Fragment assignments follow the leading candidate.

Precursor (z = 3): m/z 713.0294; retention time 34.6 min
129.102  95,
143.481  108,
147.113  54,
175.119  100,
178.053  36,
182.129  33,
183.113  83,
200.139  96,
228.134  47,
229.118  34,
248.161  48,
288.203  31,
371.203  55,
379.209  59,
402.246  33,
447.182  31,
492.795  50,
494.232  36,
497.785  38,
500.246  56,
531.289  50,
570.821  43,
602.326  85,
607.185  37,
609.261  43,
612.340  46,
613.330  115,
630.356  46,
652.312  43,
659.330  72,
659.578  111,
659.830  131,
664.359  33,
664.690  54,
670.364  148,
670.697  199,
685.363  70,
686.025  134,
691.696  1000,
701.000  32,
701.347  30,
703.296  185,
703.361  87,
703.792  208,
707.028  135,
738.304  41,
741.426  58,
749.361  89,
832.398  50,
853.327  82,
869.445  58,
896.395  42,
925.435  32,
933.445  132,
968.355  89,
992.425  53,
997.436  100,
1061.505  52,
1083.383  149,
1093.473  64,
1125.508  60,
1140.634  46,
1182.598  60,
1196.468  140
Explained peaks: y1 +R (175.119), y2 +I (288.203), y3 +N (402.246), y4 +E (531.289), y5 +A (602.326), y6 +M(ox) (749.361), y7 +M(ox) (896.395), y8 +T (997.436), y9 +Q (1125.508), b3 +RVD (371.203), b4 +E (500.246), b5 +L (613.330), b6 +K (741.426), b10 (1140.634), b10++ (570.821), b16++ (925.435), y6-CH4SO (685.363), y7-CH4SO (832.398), y8-CH4SO (933.445), y9-CH4SO (1061.505), b9-H2O++ (497.785), b11-H2O++ (612.340), parent-CH4SO+++ (691.696), parent-H2O+++ (707.028)
Likeliest peptide: RVDELKGTLQTM(ox)M(ox)AENIR
Chance of being right: 99%
Modified residues: oxidation on M12 and oxidation on M13
Molecular formula: C87H153N27O31S2
Calculated mass: 2136.0667 Da
Mass error: -0.2 ppm
Backbone bonds with an ion: 13 of 17
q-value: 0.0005
Source protein: Chromosome condensation protein dpy-27 (dpy-27, P48996)
Species: Caenorhabditis elegans

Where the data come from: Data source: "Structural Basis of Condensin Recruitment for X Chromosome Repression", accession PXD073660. Organism of origin: Caenorhabditis elegans. Experimental condition: treatment: BS3 cross-linking; dose: 0.5 mM BS3; extract: in-gel trypsin digest of cross-linked bands. The proteins had been digested by trypsin. Instrument | Orbitrap Ascend.